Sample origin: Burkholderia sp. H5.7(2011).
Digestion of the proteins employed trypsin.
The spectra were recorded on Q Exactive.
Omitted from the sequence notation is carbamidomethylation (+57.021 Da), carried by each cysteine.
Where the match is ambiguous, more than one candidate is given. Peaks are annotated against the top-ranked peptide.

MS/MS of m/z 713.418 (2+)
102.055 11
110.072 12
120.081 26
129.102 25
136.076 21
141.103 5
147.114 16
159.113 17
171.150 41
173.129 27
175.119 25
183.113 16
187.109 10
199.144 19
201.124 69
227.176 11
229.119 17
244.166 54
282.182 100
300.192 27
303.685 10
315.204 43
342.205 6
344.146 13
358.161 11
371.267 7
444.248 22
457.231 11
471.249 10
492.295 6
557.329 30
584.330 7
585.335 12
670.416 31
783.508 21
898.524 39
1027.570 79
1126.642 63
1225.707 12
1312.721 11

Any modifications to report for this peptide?
Modifications to report: none.

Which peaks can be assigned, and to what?
y(1) +K (147.114); y(2) +P (244.166); y(3) +A (315.204); y(4) +E (444.248); y(5) +L (557.329); y(6) +I (670.416); y(7) +I (783.508); y(8) +D (898.524); y(9) +E (1027.570); y(10) +V (1126.642); y(11) +V (1225.707); b(2) +LS (201.124); b(3) +V (300.192); y(1)-H2O (129.102); b(2)-H2O (183.113); b(3)-H2O (282.182); a(2) (173.129); internal SV-CO (159.113); internal VV-CO (171.150); internal SV (187.109); internal VV (199.144); internal II (227.176); internal VE (229.119); internal DII (342.205); internal VED (344.146); internal EDI (358.161); internal VEDI (457.231); internal EDII (471.249); imm E (102.055)

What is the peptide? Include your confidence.
LSVVEDIILEAPK
Confidence: near certain, 99%

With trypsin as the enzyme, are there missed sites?
No, none.

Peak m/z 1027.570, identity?
You are looking at y(9) at m/z 1027.570, which corresponds to the last 9 residues (EDIILEAPK), charge 1+.

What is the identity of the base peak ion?
What appears at m/z 282.182 is b(3)-H2O, namely the first 3 residues (LSV), charge 1+ after loss of water.